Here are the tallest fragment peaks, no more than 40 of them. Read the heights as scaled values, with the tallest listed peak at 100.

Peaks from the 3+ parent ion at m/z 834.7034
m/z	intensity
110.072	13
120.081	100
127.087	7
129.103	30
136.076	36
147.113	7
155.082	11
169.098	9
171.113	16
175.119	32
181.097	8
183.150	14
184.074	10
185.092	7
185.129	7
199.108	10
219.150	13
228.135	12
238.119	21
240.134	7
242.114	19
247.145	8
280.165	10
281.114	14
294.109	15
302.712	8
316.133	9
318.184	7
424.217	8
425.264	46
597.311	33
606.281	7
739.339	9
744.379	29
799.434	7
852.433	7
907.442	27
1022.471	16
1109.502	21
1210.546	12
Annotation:
175.119: y1
425.264: y3
597.311: y5
744.379: y6
907.442: y7
1022.471: y8
1109.502: y9
1210.546: y10
242.114: b3
424.217: b5-H3PO4
739.339: b8-H3PO4
852.433: b9-H3PO4
127.087: internal GP-CO
155.082: internal GP
169.098: internal PA
171.113: internal PT-CO
181.097: internal PT-H2O
199.108: internal PT
316.133: internal PAM[+15.9949]
110.072: H immonium
120.081: F immonium
136.076: Y immonium
Peptide matches:
1. SGPLS[+79.9663]PAM[+15.9949]LSGPTTSDYFGDHIR (highly likely)
2. SGPLSPAM[+15.9949]LS[+79.9663]GPTTSDYFGDHIR (less likely)
Mods: phosphorylation on S5 and oxidation on M8
Formula: C105H161N28O39PS
Monoisotopic mass: 2501.0934 Da
Matched intensity: 70%
Bond coverage: 9 of 22
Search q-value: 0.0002
Species: Neurospora crassa
Order not fixed by the main ion series: S1-P3, L4-T13, G19-D20, H21-I22

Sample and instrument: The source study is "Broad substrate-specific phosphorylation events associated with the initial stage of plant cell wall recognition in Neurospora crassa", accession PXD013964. Origin (species): Neurospora crassa. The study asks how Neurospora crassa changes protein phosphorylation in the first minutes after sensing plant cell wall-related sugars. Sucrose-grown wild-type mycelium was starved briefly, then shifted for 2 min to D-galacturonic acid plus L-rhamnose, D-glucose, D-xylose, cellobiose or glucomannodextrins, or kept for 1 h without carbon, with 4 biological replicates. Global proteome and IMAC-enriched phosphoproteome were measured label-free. The sample: strain: FGSC 2489; genotype: wild type; medium: Vogel's salts, pre-grown on 2% sucrose; treatment: glucomannodextrins; dose: 2 mM; time: 2 minute; extract: IMAC phosphopeptide enrichment. Protease: trypsin. Instrument: Q Exactive.